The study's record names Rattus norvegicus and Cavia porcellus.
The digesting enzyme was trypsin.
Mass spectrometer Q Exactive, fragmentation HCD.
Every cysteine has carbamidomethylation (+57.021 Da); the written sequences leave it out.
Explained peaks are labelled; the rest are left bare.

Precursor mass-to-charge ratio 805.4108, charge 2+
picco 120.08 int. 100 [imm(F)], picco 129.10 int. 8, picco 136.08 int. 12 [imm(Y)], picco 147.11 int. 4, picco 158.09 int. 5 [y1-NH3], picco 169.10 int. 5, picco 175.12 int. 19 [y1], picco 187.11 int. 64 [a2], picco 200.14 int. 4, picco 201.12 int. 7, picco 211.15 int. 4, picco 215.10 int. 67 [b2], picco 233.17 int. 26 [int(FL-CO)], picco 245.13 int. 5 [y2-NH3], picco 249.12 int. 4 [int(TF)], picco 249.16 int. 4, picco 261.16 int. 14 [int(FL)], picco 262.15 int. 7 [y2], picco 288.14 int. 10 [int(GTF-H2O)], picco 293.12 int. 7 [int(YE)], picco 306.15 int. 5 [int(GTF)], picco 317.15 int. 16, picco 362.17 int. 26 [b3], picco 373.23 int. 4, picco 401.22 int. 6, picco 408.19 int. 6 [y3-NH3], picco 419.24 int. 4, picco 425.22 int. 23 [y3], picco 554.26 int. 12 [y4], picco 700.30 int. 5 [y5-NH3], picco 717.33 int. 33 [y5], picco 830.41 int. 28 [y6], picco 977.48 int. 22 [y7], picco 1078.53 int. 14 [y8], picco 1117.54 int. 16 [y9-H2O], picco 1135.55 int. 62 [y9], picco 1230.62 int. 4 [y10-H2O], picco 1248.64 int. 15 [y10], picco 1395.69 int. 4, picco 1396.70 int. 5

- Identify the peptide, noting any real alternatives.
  {"DVFLGTFLYEYSR": 0.99}

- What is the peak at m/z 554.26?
  The annotation at m/z 554.26 is y4, which stands for the last 4 residues (EYSR), charge 1+.